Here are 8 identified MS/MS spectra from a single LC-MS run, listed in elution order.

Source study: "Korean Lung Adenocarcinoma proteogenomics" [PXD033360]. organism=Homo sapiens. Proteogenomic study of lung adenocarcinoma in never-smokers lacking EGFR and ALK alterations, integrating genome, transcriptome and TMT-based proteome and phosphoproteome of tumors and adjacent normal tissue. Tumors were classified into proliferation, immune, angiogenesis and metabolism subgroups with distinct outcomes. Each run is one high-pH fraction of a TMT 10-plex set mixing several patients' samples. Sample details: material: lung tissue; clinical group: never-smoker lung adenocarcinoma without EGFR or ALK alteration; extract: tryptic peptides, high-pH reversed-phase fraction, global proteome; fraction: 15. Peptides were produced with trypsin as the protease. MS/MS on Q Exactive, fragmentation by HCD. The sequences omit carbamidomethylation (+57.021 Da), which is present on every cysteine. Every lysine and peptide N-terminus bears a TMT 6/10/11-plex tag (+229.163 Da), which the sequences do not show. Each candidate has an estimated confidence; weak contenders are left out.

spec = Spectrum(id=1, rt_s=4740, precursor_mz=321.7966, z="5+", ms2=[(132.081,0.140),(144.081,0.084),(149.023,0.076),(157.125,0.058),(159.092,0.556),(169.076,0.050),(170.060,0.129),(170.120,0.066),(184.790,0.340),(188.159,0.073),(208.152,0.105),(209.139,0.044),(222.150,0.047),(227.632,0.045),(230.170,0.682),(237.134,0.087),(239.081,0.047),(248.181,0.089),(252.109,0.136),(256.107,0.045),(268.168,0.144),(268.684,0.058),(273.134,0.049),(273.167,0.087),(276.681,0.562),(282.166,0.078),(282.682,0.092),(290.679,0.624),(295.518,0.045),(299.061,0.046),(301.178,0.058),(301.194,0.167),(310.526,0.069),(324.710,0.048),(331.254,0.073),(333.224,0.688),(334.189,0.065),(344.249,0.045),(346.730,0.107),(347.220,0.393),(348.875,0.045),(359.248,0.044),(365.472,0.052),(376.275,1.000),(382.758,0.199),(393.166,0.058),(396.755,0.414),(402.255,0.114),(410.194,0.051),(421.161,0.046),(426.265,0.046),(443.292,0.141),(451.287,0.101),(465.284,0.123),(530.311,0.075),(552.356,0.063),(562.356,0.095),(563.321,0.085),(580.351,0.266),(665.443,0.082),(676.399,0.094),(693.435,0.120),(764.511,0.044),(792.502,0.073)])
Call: RGHIVHNWK
Confidence: 0.99
PTMs: only the fixed ones
Theoretical neutral mass: 1603.9465 Da
Protein's organism: Homo sapiens
Neutral mass: 1603.947 Da
Residues whose order the peaks leave open: R1-G2
Assigned peaks: 376.28 [y1]; 562.36 [y2]; 676.40 [y3]; 443.29 [b2]; 222.15 [b2^2]; 580.35 [b3]; 290.68 [b3^2]; 693.44 [b4]; 347.22 [b4^2]; 792.50 [b5]; 396.76 [b5^2]; 465.28 [b6^2]; 310.53 [b6^3]; 359.25 [y1-NH3]; 273.17 [y2-NH3^2]; 426.27 [b2-NH3]; 563.32 [b3-NH3]; 282.17 [b3-NH3^2]; 552.36 [a3]; 665.44 [a4]; 764.51 [a5]; 209.14 [VH-CO internal]; 237.13 [VH internal]; 252.11 [HN internal]; 159.09 [imm W]; 230.17 [cleaved tag]

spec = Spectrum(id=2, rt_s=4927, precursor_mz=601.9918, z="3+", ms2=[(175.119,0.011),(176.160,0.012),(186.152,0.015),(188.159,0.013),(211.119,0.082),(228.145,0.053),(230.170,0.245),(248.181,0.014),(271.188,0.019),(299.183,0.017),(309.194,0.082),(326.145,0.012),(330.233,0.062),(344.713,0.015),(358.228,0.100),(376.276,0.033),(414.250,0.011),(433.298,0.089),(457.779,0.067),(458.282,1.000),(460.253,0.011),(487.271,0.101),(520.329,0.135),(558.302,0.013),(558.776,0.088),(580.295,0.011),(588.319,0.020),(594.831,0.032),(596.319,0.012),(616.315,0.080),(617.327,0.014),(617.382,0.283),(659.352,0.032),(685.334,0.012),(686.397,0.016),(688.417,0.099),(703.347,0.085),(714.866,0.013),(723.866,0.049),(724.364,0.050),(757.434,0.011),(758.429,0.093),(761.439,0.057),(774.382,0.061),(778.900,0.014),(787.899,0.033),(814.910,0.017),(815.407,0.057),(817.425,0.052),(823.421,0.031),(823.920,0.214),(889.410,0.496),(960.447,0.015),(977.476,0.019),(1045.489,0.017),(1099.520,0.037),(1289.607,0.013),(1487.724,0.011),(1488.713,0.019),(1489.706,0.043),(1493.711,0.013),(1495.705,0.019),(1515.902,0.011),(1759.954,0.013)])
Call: QEESADARAPSGK
Confidence: 0.99
PTMs: only the fixed ones
Theoretical neutral mass: 1802.9528 Da
Protein's organism: Homo sapiens
Neutral mass: 1802.954 Da
Residues whose order the peaks leave open: none
Assigned peaks: 376.28 [y1]; 433.30 [y2]; 520.33 [y3]; 617.38 [y4]; 309.19 [y4^2]; 688.42 [y5]; 344.71 [y5^2]; 458.28 [y7^2]; 594.83 [y10^2]; 659.35 [y11^2]; 723.87 [y12^2]; 358.23 [b1]; 487.27 [b2]; 616.32 [b3]; 703.35 [b4]; 774.38 [b5]; 889.41 [b6]; 960.45 [b7]; 558.78 [b8^2]; 414.25 [y6-NH3^2]; 714.87 [y12-H2O^2]; 685.33 [b4-H2O]; 1099.52 [b8-NH3]; 330.23 [a1]; 588.32 [a3]; 596.32 [prec-NH3^3]; 228.15 [AR internal]; 299.18 [ARA internal]; 230.17 [cleaved tag]; 724.36 [y12^2 isotope]

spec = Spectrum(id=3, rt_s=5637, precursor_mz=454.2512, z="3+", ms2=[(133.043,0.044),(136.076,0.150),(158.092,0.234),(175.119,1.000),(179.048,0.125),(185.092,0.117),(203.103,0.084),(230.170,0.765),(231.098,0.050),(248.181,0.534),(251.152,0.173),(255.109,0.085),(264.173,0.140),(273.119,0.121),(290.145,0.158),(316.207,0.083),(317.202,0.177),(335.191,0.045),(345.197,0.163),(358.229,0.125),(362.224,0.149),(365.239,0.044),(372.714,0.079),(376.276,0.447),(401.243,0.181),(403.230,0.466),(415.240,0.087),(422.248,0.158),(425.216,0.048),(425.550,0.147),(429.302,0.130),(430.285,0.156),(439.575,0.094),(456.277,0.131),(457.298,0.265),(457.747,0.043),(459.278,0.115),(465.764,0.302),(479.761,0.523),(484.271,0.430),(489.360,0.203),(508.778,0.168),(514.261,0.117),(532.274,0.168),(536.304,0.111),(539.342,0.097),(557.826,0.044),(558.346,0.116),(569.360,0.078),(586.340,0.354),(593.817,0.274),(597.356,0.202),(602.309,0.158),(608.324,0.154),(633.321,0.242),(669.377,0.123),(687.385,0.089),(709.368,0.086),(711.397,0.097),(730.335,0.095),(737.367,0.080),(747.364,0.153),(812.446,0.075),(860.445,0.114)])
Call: DRLNTELDR
Confidence: 0.99
PTMs: only the fixed ones
Theoretical neutral mass: 1359.7309 Da
Protein's organism: Homo sapiens
Neutral mass: 1359.732 Da
Residues whose order the peaks leave open: none
Assigned peaks: 175.12 [y1]; 290.15 [y2]; 403.23 [y3]; 532.27 [y4]; 633.32 [y5]; 747.36 [y6]; 860.45 [y7]; 508.78 [y8^2]; 345.20 [b1]; 251.15 [b2^2]; 415.24 [b5^2]; 479.76 [b6^2]; 536.30 [b7^2]; 593.82 [b8^2]; 158.09 [y1-NH3]; 273.12 [y2-NH3]; 514.26 [y4-H2O]; 730.34 [y6-NH3]; 484.27 [b2-NH3]; 597.36 [b3-NH3]; 711.40 [b4-NH3]; 812.45 [b5-NH3]; 317.20 [a1]; 203.10 [TE-CO internal]; 231.10 [TE internal]; 230.17 [cleaved tag]

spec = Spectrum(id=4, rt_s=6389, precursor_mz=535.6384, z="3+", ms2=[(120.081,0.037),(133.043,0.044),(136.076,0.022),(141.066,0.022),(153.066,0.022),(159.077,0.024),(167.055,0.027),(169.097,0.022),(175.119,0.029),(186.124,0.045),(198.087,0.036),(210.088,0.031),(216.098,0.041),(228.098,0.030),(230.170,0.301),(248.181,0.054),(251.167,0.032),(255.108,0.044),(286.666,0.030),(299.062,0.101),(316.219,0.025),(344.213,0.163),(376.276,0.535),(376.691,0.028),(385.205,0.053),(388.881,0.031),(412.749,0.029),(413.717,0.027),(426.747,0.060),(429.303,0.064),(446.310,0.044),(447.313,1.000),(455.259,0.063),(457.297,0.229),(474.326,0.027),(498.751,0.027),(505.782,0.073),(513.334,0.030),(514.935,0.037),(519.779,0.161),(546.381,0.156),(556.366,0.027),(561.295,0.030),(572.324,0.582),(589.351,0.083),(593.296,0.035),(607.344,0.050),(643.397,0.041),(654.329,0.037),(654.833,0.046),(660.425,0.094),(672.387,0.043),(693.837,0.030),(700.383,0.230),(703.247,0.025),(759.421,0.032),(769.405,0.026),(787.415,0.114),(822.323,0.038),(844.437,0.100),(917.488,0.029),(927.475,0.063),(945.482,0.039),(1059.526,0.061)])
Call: NLDQSGTNVAK
Confidence: 0.99
PTMs: only the fixed ones
Theoretical neutral mass: 1603.8935 Da
Protein's organism: Homo sapiens
Neutral mass: 1603.893 Da
Residues whose order the peaks leave open: none
Assigned peaks: 376.28 [y1]; 447.31 [y2]; 546.38 [y3]; 660.43 [y4]; 344.21 [b1]; 457.30 [b2]; 572.32 [b3]; 700.38 [b4]; 787.42 [b5]; 844.44 [b6]; 945.48 [b7]; 1059.53 [b8]; 643.40 [y4-NH3]; 769.41 [b5-H2O]; 927.48 [b7-H2O]; 316.22 [a1]; 429.30 [a2]; 672.39 [a4]; 759.42 [a5]; 917.49 [a7]; 141.07 [GT-H2O internal]; 159.08 [GT internal]; 198.09 [QS-H2O internal]; 216.10 [QS internal]; 230.17 [cleaved tag]

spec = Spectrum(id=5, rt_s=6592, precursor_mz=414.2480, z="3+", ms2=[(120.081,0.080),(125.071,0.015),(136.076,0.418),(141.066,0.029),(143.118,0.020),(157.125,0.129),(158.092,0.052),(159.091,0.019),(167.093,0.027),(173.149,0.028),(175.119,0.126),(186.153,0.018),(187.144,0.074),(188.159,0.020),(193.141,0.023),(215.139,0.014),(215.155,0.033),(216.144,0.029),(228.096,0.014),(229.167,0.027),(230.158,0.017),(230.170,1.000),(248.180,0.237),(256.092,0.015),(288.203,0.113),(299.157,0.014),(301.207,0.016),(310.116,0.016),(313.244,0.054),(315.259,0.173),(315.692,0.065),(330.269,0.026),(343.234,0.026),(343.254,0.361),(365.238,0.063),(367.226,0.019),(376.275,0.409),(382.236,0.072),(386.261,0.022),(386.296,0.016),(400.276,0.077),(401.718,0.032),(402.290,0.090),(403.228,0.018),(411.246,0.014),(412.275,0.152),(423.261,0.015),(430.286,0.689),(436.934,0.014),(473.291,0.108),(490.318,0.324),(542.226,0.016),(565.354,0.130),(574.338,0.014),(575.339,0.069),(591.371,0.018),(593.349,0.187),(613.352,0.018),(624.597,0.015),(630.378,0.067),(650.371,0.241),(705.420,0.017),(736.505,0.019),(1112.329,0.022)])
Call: ISYGTNK
Confidence: 0.98
PTMs: only the fixed ones
Theoretical neutral mass: 1239.7229 Da
Protein's organism: Homo sapiens
Neutral mass: 1239.722 Da
Residues whose order the peaks leave open: none
Assigned peaks: 376.28 [y1]; 490.32 [y2]; 591.37 [y3]; 343.25 [b1]; 430.29 [b2]; 593.35 [b3]; 650.37 [b4]; 473.29 [y2-NH3]; 574.34 [y3-NH3]; 630.38 [y4-H2O]; 315.69 [y4-H2O^2]; 412.28 [b2-H2O]; 575.34 [b3-H2O]; 315.26 [a1]; 402.29 [a2]; 565.35 [a3]; 136.08 [imm Y]; 230.17 [cleaved tag]

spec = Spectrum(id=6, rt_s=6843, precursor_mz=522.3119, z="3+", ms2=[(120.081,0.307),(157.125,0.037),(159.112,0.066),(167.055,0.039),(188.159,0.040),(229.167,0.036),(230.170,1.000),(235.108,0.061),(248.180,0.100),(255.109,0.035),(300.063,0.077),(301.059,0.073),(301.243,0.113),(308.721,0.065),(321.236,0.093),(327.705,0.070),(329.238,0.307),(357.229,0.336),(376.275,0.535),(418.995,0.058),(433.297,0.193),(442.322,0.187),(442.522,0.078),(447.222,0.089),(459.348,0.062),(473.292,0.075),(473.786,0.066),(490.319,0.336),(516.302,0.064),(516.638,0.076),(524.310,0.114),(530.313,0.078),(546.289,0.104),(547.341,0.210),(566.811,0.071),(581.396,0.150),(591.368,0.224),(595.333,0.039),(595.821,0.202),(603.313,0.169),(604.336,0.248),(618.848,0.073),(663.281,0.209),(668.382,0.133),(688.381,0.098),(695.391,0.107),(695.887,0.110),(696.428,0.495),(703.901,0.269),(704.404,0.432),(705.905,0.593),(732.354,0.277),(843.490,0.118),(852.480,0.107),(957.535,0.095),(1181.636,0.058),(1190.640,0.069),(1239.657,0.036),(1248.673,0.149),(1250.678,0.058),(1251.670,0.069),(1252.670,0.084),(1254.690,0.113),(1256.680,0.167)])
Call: VIRDFNTNK
Confidence: 0.99
PTMs: only the fixed ones
Theoretical neutral mass: 1563.9139 Da
Neutral mass: 1563.914 Da
Residues whose order the peaks leave open: R3-D4, F5-N6
Assigned peaks: 376.28 [y1]; 490.32 [y2]; 591.37 [y3]; 852.48 [y5]; 618.85 [y8^2]; 329.24 [b1]; 442.32 [b2]; 357.23 [b4^2]; 595.33 [b8^2]; 473.29 [y2-NH3]; 688.38 [y4-NH3]; 581.40 [b3-NH3]; 696.43 [b4-NH3]; 843.49 [b5-NH3]; 957.54 [b6-NH3]; 301.24 [a1]; 516.64 [prec-NH3^3]; 120.08 [imm F]; 230.17 [cleaved tag]
Likely interfering peptide: GCVGEVSVNGK (3+), giving 433.30 [y2]; 447.22 [b2]; 546.29 [b3]; 547.34 [y3]; 603.31 [b4]; 732.35 [b5]

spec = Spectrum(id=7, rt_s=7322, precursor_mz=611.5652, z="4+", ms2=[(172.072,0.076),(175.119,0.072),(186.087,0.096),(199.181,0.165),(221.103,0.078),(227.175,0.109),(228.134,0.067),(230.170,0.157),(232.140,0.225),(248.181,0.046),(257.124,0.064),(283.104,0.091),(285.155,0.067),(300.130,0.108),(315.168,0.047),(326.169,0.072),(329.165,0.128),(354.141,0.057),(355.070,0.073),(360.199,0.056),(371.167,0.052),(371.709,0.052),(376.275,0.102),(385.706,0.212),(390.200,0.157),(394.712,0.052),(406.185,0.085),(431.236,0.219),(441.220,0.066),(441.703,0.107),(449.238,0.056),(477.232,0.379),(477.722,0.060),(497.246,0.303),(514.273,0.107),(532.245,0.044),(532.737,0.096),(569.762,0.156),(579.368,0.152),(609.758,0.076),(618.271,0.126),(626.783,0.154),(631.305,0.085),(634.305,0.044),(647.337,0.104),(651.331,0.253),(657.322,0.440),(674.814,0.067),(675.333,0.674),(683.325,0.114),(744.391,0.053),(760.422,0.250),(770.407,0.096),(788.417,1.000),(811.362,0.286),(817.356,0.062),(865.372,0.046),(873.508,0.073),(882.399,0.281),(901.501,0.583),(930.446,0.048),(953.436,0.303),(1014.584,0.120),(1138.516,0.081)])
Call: CSPTLLLLNGQAACHM(ox)AQGR
Confidence: 0.90
PTMs: oxidation on M16
Theoretical neutral mass: 2442.2133 Da
Protein's organism: Homo sapiens
Neutral mass: 2442.232 Da
Residues whose order the peaks leave open: P3-T4, L8-M16
Assigned peaks: 175.12 [y1]; 232.14 [y2]; 360.20 [y3]; 431.24 [y4]; 390.20 [b1]; 477.23 [b2]; 675.33 [b4]; 788.42 [b5]; 901.50 [b6]; 1014.58 [b7]; 514.27 [y5-CH4SO]; 651.33 [y6-CH4SO]; 811.36 [y7-CH4SO]; 882.40 [y8-CH4SO]; 953.44 [y9-CH4SO]; 1138.52 [y11-CH4SO]; 657.32 [b4-H2O]; 770.41 [b5-H2O]; 449.24 [a2]; 647.34 [a4]; 760.42 [a5]; 873.51 [a6]; 172.07 [NG internal]; 186.09 [GQ internal]; 199.18 [LL-CO internal]; 227.18 [LL internal]; 228.13 [LN internal]; 257.12 [GQA internal]; 285.16 [LNG internal]; 300.13 [NGQ internal]; 371.17 [NGQA internal]; 230.17 [cleaved tag]

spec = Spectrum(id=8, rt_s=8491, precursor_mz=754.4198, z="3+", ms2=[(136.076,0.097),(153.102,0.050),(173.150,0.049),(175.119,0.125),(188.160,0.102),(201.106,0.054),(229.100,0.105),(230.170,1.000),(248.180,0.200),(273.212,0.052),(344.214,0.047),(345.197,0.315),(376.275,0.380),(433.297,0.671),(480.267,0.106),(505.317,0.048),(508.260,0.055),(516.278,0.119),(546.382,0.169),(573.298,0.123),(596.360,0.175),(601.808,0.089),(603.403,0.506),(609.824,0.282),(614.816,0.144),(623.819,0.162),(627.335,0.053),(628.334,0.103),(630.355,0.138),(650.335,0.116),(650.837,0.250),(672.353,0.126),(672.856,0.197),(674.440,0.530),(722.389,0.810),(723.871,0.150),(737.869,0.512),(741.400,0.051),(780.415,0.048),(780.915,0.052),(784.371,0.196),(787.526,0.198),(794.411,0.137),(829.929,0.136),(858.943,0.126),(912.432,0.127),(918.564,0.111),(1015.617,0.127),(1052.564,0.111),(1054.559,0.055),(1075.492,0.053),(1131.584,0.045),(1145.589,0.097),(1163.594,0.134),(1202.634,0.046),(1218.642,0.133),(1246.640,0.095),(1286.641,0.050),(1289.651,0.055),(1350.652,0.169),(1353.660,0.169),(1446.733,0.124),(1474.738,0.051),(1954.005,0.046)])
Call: NFRPGTENTPMIAGLGK
Confidence: 0.99
PTMs: only the fixed ones
Theoretical neutral mass: 2260.2404 Da
Protein's organism: Homo sapiens
Neutral mass: 2260.238 Da
Residues whose order the peaks leave open: F2-E7
Assigned peaks: 376.28 [y1]; 433.30 [y2]; 546.38 [y3]; 603.40 [y4]; 674.44 [y5]; 787.53 [y6]; 918.56 [y7]; 1015.62 [y8]; 344.21 [b1]; 516.28 [b7^2]; 1145.59 [b8]; 573.30 [b8^2]; 1246.64 [b9]; 623.82 [b9^2]; 672.35 [b10^2]; 1474.74 [b11]; 737.87 [b11^2]; 794.41 [b12^2]; 829.93 [b13^2]; 722.39 [y12-NH3^2]; 630.36 [b3-NH3]; 614.82 [b9-H2O^2]; 1218.64 [a9]; 1446.73 [a11]; 201.11 [PM-CO internal]; 229.10 [PM internal]; 230.17 [cleaved tag]; 672.86 [b10^2 isotope]